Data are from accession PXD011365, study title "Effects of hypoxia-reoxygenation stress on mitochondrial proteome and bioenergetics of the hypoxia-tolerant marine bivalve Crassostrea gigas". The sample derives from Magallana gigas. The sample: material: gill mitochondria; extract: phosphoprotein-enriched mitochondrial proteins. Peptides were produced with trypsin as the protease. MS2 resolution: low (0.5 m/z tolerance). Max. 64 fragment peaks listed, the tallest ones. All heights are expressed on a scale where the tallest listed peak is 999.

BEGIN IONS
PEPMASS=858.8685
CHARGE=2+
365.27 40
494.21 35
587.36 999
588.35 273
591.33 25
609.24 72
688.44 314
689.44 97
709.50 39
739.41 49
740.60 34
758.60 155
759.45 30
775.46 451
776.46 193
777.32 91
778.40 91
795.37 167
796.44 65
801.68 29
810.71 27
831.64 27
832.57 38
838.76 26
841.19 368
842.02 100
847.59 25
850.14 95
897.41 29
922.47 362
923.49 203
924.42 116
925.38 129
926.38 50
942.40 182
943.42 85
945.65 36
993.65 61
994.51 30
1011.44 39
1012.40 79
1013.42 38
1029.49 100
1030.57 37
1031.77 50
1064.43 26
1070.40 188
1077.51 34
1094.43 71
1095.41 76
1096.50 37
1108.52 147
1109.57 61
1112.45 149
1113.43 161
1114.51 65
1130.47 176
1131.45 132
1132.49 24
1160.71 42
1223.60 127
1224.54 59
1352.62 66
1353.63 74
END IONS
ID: NSYEDWFSTPWER (0.99)
Monoisotopic mass: 1715.7216 Da | Intensity explained: 76% | Bonds covered: 8 of 12 | Precursor neutral mass: 1715.722 Da
Annotated peaks:
  365.27 b3
  494.21 b4
  587.36 y4
  588.35 y4 13C
  591.33 b5-18
  609.24 b5
  688.44 y5
  689.44 y5 13C
  758.60 y11(2+)
  775.46 y6
  776.46 y6 13C
  778.40 b6-17
  795.37 b6
  796.44 b6 13C
  850.14 precursor-18(2+)
  922.47 y7
  923.49 y7 13C
  925.38 b7-17
  926.38 b7-17 13C
  942.40 b7
  943.42 b7 13C
  1011.44 b8-18
  1012.40 b8-17
  1013.42 b8-17 13C
  1029.49 b8
  1030.57 b8 13C
  1108.52 y8
  1109.57 y8 13C
  1112.45 b9-18
  1113.43 b9-17
  1114.51 b9-17 13C
  1130.47 b9
  1131.45 b9 13C
  1223.60 y9
  1224.54 y9 13C
  1352.62 y10